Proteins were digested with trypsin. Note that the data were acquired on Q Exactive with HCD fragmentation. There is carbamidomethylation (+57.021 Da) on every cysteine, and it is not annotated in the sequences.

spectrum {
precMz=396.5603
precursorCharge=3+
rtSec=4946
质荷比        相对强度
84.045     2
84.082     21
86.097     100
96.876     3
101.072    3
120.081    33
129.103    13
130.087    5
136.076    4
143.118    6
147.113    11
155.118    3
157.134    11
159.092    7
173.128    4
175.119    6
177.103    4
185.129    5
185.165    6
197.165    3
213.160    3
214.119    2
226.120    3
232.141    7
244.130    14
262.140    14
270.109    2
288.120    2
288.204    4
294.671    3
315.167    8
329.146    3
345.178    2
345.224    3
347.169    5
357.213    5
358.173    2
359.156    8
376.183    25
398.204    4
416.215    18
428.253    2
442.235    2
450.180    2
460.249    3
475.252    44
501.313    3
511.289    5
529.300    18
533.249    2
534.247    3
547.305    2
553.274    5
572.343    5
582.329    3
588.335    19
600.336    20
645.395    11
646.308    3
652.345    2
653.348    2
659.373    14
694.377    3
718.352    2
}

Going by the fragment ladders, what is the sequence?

The precursor has m/z 396.5603 and charge 3+, which gives a neutral mass of 1186.659 Da.

y ladder, read from the C-terminal end, beginning with water plus a proton (19.018):
y1 147.113: +128.095 = K
y2 262.140: +115.027 = D
y3 376.183: +114.043 = N
y4 475.252: +99.069 = V
y5 588.335: +113.083 = L/I
y6 659.373: +71.038 = A
Spacing between the final y ion and MH+: 528.29 = unidentified residues

b series from the N-terminal end, starting value H+ (1.007):
b2 244.130: +243.123 = a gap that fits D + K, or R + S (order open)
b3 345.178: +101.048 = T
b4 416.215: +71.037 = A
b5 529.300: +113.085 = L/I
b6 600.336: +71.036 = A

Together the steps give [243.123 Da]TALALVNDK, with each open stretch written as its mass. Leu and Ile weigh the same, so both are written L.

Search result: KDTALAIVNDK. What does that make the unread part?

243.123 = KD (calculated 243.122)
Its calculated mass is 1186.656 Da, and the precursor gives 1186.659.

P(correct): 0.99
Labelled peaks: K-NH3 immonium 84.082 | L/I immonium 86.097 | y(1)-H2O 129.103 | y(1)-NH3 130.087 | y(1) 147.113 | int AL-CO 157.134 | int AL 185.129 | int IV-CO 185.165 | int IV 213.160 | int VN 214.119 | b(2)-H2O 226.120 | b(2) 244.130 | y(2) 262.140 | int DTA-H2O 270.109 | int DTA 288.120 | y(5)++ 294.671 | int VND 329.146 | b(3) 345.178 | b(7)++ 357.213 | y(3)-H2O 358.173 | y(3)-NH3 359.156 | y(3) 376.183 | b(4)-H2O 398.204 | b(4) 416.215 | y(4) 475.252 | b(5)-H2O 511.289 | b(5) 529.300 | a(6) 572.343 | b(6)-H2O 582.329 | y(5) 588.335 | b(6) 600.336 | y(6) 659.373